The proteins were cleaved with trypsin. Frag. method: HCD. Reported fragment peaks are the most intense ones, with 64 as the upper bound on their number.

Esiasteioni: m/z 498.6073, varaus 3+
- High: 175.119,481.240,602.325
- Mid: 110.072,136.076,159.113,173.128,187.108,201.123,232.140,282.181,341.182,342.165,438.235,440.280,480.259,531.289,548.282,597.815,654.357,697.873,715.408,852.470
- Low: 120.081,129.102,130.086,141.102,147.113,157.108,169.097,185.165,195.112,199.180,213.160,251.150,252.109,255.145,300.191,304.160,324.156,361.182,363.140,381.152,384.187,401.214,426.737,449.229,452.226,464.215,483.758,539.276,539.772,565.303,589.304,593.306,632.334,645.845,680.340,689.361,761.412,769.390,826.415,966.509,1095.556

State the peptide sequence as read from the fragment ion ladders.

In neutral form, the 3+ precursor at m/z 498.6073 has a mass of 1492.800 Da.

y series, read from the C-terminus, starting from water plus a proton (19.018):
y1 175.119: +156.101 = R
y2 232.140: +57.021 = G
y3 361.182: +129.042 = E
y5 531.289: +170.107 = a mass that would fit A + V, or G + L/I
y6 602.325: +71.036 = A
y7 715.408: +113.083 = L/I
y8 852.470: +137.062 = H
y9 966.509: +114.039 = N
y10 1095.556: +129.047 = E
Subtracting the last y ion from MH+: 398.25 = an unresolved gap

Reading from the N-terminal end, the b series starts at a proton (1.007):
b2 187.108: +186.101 = a mass that would fit S + V
b3 300.191: +113.083 = L/I

b 300.191 plus y 1095.556 differs from the neutral mass plus two protons by 99.07 = V

From these steps alone: <186.101>LVENHLA<170.107>EGR. I and L are not distinguished.

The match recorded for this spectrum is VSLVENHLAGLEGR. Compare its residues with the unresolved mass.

186.101 = VS (calculated 186.100)
170.107 = GL (calculated 170.106)
The whole peptide comes to 1492.800 Da, against 1492.800 measured.

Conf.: 99%
Fragment ions: H immonium (110.072), y1-H2O (157.108), a2 (159.113), b2-H2O (169.097), int SL-CO (173.128), y1 (175.119), int LV-CO (185.165), b2 (187.108), int SL (201.123), int LV (213.160), y2 (232.140), int HL (251.150), int NH (252.109), b3-H2O (282.181), b3 (300.191), y3 (361.182), int ENH-H2O (363.140), int ENH (381.152), y8 2+ (426.737), b8-NH3 2+ (438.235), y9 2+ (483.758), y5 (531.289), y10-H2O 2+ (539.276), y10-NH3 2+ (539.772), y10 2+ (548.282), y11-NH3 2+ (589.304), y11 2+ (597.815), y6 (602.325), y12-NH3 2+ (645.845), y12 2+ (654.357), y13-NH3 2+ (689.361), y13 2+ (697.873), y7 (715.408), y8 (852.470), y9 (966.509), y10 (1095.556)